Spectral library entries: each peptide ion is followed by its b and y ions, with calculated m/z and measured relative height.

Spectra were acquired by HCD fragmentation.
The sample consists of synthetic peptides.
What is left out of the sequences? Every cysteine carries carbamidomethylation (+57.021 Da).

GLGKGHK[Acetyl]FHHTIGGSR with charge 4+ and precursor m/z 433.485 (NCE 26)
171.113 8 b2
175.119 1 y1
275.658 3 b6(2+)
319.172 2 y3
360.711 3 b7(2+)
364.196 8 y7(2+)
376.194 33 y4
381.205 4 b10(3+)
414.888 7 b11(3+)
432.725 5 y8(2+)
440.230 1 y11(3+)
459.237 8 y12(3+)
489.278 20 y5
501.936 5 y13(3+)
502.775 6 b9(2+)
506.260 6 y9(2+)
520.943 100 y14(3+)
550.310 4 b6
571.304 7 b10(2+)
590.326 10 y6
591.312 9 y10(2+)
621.828 5 b11(2+)
659.842 3 y11(2+)
688.353 13 y12(2+)
727.385 3 y7

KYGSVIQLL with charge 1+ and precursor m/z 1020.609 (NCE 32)
349.187 15 b3
436.219 10 b4
535.287 72 b5
648.372 100 b6
776.430 77 b7
889.514 86 b8

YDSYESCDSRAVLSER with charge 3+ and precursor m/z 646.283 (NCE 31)
175.119 11 y1
279.098 23 b2
366.130 8 b3
459.262 28 y8(2+)
504.278 4 y4
516.775 3 y9(2+)
596.791 7 y10(2+)
640.307 45 y11(2+)
674.383 2 y6
704.828 54 y12(2+)
786.360 30 y13(2+)
829.876 100 y14(2+)
887.389 49 y15(2+)

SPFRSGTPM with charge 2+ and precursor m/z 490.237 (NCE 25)
150.058 2 y1
185.092 4 b2
247.111 100 y2
348.159 2 y3
367.185 4 b7(2+)
415.711 9 b8(2+)
446.721 13 y8(2+)
488.262 4 b4
632.315 4 b6
648.313 4 y6
733.363 97 b7
795.382 12 y7
892.435 1 y8

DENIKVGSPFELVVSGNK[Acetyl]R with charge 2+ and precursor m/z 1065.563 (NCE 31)
175.119 4 y1
245.077 20 b2
359.120 75 b3
472.204 23 b4
516.289 4 y4
603.321 20 y5
699.367 29 b6
702.389 17 y6
756.389 9 b7
801.458 11 y7
829.965 28 y15(2+)
843.421 4 b8
914.542 12 y8
943.528 4 y17(2+)
1043.584 4 y9
1287.706 60 y11
1374.738 24 y12
1431.759 100 y13
1530.828 65 y14
1658.922 20 y15

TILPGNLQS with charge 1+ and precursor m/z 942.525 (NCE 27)
215.139 4 b2
234.108 2 y2
328.223 1 b3
596.340 4 b6
615.310 100 y6
709.424 6 b7
728.394 25 y7
837.483 2 b8

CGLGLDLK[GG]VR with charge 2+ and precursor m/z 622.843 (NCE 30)
175.119 13 y1
218.059 50 b2
274.187 10 y2
331.143 43 b3
388.165 14 b4
457.775 5 y7(2+)
501.249 5 b5
514.317 5 y8(2+)
516.325 13 y3
629.409 25 y4
744.436 50 y5
857.520 25 y6
914.542 100 y7
971.498 3 b8
1027.626 17 y8
1084.647 7 y9

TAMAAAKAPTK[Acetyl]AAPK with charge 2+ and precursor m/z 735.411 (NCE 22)
147.113 6 y1
244.166 77 y2
375.170 7 b4
446.207 11 b5
517.244 46 b6
548.330 11 y11(2+)
578.313 11 b12(2+)
583.848 13 y12(2+)
645.339 24 b7
649.368 32 y13(2+)
716.376 62 b8
754.446 73 y7
825.483 100 y8
953.578 47 y9
1024.615 30 y10
1226.656 68 b13

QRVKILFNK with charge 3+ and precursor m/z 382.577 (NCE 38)
147.113 66 y1
261.156 86 y2
285.167 54 b2
313.211 10 b5(2+)
408.224 40 y3
512.330 100 b4
521.308 22 y4
625.414 18 b5
634.392 5 y5
738.498 6 b6

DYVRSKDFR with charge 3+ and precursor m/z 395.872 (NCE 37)
175.119 46 y1
279.098 3 b2
322.187 100 y2
326.674 1 y5(2+)
375.201 3 b6(2+)
404.725 13 y6(2+)
437.214 24 y3
454.259 59 y7(2+)
535.791 9 y8(2+)
565.309 4 y4
652.341 15 y5
749.394 7 b6

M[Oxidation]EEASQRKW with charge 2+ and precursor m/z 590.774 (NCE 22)
205.097 9 y1
277.085 32 b2
333.192 8 y2
406.128 32 b3
452.735 18 y7(2+)
477.165 12 b4
488.729 100 b8(2+)
489.293 6 y3
617.352 10 y4
704.384 29 y5
775.421 48 y6
848.357 8 b7
904.464 40 y7
976.452 7 b8
1033.506 8 y8

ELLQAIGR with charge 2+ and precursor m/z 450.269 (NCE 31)
175.119 9 y1
232.140 38 y2
243.134 34 b2
272.664 3 y5(2+)
329.206 6 y6(2+)
345.224 30 y3
356.218 3 b3
416.262 100 y4
544.320 89 y5
657.404 71 y6
770.488 2 y7

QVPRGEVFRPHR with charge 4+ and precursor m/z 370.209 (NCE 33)
175.119 68 y1
205.119 8 y3(2+)
312.178 10 y2
356.704 13 y5(2+)
357.202 5 b9(3+)
385.216 15 y9(3+)
406.238 15 y6(2+)
409.231 41 y3
417.567 100 y10(3+)
450.590 6 y11(3+)
470.759 4 y7(2+)
499.270 18 y8(2+)
538.310 2 b5

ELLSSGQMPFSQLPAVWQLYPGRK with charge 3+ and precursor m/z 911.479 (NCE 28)
243.134 65 b2
356.218 14 b3
360.235 2 y3
431.251 2 y7(2+)
443.250 5 b4
457.288 62 y4
524.290 7 y8(2+)
530.282 2 b5
573.825 2 y9(2+)
620.352 29 y5
657.870 23 y11(2+)
714.411 5 y12(2+)
715.362 7 b7
733.436 16 y6
778.441 2 y13(2+)
821.957 11 y14(2+)
846.403 10 b8
861.494 16 y7
895.491 5 y15(2+)
944.017 100 y16(2+)
1009.538 29 y17(2+)
1047.573 26 y8
1073.567 5 y18(2+)
1102.078 20 y19(2+)
1145.594 20 y20(2+)
1189.110 35 y21(2+)
1217.679 4 y10
1245.652 11 y22(2+)
1305.614 2 b12
1314.732 82 y11
1418.698 2 b13
1427.816 11 y12
1555.874 4 y13
1642.906 4 y14
1887.028 5 y16